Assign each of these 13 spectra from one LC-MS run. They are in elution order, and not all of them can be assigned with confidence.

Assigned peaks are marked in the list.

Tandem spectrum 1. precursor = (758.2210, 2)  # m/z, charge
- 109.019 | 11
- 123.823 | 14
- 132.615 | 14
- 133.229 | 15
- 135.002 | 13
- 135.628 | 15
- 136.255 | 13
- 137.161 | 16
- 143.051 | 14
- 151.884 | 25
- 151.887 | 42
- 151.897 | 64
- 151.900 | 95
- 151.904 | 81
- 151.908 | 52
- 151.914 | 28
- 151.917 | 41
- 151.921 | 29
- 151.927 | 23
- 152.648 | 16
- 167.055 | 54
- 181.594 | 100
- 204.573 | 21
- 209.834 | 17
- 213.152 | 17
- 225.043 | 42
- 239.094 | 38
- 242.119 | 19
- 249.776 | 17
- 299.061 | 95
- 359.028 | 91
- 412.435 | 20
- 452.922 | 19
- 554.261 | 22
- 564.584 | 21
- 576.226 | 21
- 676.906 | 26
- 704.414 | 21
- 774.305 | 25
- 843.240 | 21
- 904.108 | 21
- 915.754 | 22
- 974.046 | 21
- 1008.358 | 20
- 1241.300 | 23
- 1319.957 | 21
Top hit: unassigned

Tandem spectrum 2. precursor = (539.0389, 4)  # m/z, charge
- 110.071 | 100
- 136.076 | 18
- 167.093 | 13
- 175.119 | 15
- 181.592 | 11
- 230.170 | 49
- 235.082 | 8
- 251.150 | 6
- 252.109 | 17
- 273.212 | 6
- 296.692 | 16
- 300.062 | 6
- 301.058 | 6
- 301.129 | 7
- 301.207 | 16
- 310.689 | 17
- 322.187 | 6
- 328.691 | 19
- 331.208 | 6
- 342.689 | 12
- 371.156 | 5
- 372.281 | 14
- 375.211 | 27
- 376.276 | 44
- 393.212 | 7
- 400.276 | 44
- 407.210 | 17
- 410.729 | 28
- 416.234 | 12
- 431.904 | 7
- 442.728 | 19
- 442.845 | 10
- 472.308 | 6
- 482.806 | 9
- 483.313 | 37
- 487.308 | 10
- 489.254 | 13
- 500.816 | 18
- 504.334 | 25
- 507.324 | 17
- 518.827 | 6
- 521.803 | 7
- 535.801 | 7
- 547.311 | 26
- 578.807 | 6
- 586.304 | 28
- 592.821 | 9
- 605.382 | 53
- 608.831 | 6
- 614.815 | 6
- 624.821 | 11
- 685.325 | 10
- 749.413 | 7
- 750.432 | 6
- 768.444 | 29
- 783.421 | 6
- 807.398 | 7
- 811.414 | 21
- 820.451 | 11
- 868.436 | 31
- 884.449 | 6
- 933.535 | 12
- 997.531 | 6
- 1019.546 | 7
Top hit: none found

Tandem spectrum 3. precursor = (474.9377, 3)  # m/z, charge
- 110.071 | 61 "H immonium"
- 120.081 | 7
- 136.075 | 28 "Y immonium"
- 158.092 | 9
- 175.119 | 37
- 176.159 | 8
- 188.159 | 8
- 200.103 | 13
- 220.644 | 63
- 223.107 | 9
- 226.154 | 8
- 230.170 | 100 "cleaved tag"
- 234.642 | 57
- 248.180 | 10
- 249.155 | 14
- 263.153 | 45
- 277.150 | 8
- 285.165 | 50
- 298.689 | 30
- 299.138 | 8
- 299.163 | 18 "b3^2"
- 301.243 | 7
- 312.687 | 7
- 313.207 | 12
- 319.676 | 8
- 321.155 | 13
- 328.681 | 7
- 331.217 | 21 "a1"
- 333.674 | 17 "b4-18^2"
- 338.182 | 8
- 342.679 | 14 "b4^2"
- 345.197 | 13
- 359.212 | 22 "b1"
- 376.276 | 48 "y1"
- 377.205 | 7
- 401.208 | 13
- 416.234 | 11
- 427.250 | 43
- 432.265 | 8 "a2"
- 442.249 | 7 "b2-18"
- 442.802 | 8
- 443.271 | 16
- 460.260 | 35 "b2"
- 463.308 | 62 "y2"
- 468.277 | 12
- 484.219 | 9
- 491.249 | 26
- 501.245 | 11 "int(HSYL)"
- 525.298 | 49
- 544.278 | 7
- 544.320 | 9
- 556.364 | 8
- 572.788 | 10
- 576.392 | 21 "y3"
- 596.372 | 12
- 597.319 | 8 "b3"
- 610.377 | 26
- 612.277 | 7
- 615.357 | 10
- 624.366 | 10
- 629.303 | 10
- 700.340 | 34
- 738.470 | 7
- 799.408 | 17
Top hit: [+229.1629]-ETHSYLSK[+229.1629] (0.90)
Modifications: a TMT 6/10/11-plex tag on the N-terminus and a TMT 6/10/11-plex tag on K8
Molecular formula: C58[13C]8H105N13[15N]2O19
Bonds covered: 7 of 7

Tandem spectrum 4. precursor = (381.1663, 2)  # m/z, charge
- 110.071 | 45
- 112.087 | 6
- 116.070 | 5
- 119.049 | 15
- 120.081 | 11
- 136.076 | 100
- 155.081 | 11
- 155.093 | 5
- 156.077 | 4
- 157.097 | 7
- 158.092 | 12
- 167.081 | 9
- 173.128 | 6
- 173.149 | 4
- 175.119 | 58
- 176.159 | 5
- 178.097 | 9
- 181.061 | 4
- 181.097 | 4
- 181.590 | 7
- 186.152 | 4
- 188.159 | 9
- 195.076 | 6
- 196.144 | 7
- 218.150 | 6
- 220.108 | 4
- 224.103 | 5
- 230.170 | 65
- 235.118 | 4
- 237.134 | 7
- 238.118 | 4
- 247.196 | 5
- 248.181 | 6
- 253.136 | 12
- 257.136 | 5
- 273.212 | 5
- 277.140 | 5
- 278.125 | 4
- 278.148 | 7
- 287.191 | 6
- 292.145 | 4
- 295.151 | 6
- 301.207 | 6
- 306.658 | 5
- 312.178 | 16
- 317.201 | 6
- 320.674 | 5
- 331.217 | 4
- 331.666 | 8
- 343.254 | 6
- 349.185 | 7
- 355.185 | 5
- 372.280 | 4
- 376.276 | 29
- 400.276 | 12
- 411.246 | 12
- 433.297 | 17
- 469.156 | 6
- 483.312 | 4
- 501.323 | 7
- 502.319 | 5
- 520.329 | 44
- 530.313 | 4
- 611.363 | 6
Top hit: unassigned

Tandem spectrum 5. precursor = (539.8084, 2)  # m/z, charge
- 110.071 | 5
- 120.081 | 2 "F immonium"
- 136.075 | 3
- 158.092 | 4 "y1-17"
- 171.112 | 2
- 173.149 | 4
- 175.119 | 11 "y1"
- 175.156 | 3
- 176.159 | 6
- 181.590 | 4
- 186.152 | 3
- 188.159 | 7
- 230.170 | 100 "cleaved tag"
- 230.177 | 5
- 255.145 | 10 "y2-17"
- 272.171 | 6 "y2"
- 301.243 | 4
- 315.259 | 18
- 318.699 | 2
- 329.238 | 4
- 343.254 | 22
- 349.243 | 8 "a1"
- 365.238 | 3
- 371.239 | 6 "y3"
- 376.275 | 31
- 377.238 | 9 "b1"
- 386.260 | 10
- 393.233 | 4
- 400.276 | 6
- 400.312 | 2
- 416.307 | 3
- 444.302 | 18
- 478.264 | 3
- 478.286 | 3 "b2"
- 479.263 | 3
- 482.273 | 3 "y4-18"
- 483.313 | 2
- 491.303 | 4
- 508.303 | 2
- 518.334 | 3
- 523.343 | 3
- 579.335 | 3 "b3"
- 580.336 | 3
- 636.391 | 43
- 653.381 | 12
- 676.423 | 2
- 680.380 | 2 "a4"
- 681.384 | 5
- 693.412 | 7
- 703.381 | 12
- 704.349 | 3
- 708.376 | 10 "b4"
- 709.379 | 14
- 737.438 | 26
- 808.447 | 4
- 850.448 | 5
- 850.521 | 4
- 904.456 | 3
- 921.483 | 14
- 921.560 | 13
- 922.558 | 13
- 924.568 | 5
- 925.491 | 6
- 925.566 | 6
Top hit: [+229.1629]-FTTEVPR (0.75); else other (0.25)

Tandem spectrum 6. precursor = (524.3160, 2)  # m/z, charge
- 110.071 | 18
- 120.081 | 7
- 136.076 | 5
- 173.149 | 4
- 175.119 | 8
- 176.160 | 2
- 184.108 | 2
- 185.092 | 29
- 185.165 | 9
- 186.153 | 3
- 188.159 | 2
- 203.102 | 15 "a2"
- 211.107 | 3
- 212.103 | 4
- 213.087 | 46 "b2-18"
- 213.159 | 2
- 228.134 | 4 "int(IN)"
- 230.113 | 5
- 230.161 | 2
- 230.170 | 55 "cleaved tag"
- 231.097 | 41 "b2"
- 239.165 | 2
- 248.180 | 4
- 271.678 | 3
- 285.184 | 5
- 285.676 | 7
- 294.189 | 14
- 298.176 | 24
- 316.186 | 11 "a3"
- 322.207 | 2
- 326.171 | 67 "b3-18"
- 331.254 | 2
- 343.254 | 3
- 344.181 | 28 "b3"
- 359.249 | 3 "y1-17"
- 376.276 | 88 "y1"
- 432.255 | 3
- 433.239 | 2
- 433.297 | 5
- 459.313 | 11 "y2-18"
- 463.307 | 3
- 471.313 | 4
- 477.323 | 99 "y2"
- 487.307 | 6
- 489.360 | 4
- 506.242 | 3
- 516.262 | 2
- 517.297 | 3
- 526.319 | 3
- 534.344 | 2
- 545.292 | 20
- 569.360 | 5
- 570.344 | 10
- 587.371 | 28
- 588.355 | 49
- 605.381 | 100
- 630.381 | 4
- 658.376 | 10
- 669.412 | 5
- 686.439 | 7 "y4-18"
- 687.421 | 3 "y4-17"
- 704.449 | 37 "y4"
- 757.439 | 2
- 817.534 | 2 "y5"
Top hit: [+42.0106]-TSLINTK[+229.1629] (0.45); else other (0.55)

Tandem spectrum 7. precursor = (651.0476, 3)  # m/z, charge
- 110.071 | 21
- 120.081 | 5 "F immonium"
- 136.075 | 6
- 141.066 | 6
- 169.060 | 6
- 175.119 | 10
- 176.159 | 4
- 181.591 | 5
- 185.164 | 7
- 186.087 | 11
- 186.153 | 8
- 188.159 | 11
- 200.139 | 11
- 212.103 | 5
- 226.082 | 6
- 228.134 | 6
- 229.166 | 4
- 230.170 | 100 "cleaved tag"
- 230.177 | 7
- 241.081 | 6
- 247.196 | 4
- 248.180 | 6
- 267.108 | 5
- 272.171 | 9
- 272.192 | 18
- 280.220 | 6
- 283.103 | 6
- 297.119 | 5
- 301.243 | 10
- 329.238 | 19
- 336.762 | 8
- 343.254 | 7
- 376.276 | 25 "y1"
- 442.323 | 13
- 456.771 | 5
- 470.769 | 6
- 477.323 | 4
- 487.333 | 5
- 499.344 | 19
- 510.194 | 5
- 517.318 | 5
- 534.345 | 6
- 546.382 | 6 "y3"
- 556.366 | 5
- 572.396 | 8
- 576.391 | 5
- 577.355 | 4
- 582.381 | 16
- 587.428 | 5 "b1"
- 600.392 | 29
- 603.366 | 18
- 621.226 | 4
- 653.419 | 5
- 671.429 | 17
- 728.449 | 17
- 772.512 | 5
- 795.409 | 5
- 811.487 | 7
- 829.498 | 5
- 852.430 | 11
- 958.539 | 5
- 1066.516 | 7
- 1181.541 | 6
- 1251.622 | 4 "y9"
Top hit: [+229.1629]-K[+229.1629]IPGFC[+57.0215]DEGLK[+229.1629] (0.55); else other (0.45)

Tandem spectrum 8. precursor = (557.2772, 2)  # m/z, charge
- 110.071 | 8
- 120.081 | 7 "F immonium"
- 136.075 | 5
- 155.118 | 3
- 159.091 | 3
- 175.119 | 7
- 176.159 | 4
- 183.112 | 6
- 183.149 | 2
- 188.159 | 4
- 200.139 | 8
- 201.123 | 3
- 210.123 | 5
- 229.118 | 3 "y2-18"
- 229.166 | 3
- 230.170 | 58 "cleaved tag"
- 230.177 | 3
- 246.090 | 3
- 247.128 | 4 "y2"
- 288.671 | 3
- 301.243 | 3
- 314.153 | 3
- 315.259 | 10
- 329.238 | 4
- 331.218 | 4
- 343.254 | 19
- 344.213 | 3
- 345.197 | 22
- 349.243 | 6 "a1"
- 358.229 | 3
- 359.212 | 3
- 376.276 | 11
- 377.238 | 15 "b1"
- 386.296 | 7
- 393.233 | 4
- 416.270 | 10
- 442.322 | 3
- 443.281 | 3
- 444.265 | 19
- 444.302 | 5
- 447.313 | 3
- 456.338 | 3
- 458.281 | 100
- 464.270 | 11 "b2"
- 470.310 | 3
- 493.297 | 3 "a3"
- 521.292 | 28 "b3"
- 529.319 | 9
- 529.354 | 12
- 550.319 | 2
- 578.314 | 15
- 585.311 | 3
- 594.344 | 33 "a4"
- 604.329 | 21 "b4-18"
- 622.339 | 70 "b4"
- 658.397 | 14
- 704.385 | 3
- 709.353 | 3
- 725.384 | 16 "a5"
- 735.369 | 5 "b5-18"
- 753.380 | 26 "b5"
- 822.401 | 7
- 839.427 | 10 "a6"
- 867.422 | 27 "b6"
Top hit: [+229.1629]-FSGTMNLD (0.90)
Modifications: a TMT 6/10/11-plex tag on the N-terminus
Molecular formula: C45[13C]4H77N10[15N]O16S
Bonds covered: 6 of 7
Organism: Sus scrofa

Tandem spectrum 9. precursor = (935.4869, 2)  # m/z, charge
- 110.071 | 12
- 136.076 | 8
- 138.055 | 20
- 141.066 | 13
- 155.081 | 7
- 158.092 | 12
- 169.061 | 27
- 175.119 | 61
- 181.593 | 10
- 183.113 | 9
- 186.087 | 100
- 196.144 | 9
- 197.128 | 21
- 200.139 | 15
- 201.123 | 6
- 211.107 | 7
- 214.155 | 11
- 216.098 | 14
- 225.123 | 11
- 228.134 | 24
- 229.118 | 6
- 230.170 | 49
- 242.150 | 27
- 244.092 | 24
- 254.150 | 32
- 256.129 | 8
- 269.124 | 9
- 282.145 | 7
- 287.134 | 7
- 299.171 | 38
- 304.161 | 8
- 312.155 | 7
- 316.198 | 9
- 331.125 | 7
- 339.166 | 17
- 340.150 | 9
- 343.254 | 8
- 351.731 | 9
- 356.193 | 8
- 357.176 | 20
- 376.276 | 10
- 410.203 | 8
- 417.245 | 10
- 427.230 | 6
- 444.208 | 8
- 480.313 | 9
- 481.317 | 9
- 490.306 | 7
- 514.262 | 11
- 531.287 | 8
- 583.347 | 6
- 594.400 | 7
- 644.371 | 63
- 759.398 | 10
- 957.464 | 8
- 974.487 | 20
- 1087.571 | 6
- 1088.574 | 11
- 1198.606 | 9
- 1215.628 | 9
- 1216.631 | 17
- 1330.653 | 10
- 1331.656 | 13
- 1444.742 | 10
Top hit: no confident match

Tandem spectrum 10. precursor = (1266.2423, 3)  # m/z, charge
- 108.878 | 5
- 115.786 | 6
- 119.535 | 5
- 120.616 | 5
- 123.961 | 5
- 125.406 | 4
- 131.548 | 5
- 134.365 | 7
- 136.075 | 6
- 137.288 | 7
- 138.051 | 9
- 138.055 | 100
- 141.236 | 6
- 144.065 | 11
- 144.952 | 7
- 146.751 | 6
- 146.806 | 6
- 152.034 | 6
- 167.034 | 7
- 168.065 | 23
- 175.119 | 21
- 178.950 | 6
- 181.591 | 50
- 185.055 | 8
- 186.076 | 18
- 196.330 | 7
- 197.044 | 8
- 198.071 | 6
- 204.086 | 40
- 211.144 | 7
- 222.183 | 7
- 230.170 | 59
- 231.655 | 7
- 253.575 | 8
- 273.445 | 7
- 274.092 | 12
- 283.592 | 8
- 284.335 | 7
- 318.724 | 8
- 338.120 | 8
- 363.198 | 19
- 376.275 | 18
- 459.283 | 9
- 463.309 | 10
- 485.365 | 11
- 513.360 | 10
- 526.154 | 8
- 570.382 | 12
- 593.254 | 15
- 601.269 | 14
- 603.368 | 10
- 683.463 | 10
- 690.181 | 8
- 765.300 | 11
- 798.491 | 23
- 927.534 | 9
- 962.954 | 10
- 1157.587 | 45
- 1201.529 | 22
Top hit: not identified

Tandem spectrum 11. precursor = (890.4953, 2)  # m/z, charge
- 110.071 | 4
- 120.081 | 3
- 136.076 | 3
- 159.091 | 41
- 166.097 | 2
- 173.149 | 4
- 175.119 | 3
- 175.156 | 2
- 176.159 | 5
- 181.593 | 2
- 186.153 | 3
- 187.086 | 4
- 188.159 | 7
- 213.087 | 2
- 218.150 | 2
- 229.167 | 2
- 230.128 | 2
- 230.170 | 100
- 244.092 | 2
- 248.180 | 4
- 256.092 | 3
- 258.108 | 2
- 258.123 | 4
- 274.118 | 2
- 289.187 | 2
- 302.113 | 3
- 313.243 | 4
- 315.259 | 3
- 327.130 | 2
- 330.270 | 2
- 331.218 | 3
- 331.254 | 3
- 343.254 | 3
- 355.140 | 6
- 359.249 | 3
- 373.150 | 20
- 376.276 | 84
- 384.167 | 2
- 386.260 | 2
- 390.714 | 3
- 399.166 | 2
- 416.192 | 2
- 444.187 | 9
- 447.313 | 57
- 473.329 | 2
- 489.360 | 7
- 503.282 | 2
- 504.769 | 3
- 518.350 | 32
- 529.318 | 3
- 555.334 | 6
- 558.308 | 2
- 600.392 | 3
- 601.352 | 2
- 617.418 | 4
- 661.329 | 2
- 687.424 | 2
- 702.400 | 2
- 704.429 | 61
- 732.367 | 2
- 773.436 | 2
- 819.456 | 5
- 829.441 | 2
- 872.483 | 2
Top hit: no reliable match

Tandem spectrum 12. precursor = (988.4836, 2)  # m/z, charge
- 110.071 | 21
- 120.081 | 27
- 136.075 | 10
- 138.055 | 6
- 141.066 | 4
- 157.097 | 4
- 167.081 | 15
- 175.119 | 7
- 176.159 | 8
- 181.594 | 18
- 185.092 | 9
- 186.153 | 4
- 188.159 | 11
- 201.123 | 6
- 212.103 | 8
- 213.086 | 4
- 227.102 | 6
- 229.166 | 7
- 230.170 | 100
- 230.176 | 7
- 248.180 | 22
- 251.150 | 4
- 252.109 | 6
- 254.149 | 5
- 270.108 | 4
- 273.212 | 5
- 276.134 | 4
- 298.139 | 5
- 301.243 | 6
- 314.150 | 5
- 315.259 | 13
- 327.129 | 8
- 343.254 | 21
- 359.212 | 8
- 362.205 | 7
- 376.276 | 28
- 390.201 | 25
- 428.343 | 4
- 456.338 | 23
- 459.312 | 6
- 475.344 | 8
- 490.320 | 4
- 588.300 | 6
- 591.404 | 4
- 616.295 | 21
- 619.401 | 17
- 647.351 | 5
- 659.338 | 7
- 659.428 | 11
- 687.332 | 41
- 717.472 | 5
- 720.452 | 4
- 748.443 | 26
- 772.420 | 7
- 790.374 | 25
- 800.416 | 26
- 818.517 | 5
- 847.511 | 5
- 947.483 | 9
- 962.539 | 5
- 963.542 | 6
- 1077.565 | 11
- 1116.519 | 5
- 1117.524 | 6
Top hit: not identified

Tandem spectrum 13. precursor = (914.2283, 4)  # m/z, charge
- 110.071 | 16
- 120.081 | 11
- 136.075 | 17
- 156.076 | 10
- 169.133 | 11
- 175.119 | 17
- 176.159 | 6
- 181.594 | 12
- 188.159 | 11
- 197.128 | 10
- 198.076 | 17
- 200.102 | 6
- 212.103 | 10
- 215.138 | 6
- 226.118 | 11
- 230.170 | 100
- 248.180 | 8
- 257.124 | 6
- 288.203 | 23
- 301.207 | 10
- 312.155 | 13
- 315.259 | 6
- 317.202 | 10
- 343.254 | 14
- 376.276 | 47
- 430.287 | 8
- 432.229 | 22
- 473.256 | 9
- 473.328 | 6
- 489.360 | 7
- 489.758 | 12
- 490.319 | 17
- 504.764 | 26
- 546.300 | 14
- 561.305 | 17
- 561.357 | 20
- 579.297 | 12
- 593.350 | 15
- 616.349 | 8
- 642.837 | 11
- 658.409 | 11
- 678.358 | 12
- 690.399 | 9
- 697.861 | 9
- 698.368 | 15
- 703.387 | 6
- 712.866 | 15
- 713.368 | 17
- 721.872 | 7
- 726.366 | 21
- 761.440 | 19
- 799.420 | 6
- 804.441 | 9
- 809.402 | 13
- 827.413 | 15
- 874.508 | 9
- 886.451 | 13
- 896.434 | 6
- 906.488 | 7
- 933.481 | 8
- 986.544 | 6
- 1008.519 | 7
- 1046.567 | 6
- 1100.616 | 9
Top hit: none found

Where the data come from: The sample comes from Sus scrofa domesticus. Lung proteins extracted by boiling in SDS/NP-40 lysis buffer, BCA and in-gel quantitation, TMT 11-plex labelling, peptide fractionation, Orbitrap LC-MS with MS2, SPS-MS3 or RTS-MS3 acquisition. Experimental condition: material: lung tissue; tmt mix: control and hydrogen sulfide inhalation lung samples; fraction: fraction 4. Digest: trypsin. These are HCD spectra acquired on Orbitrap Fusion Lumos.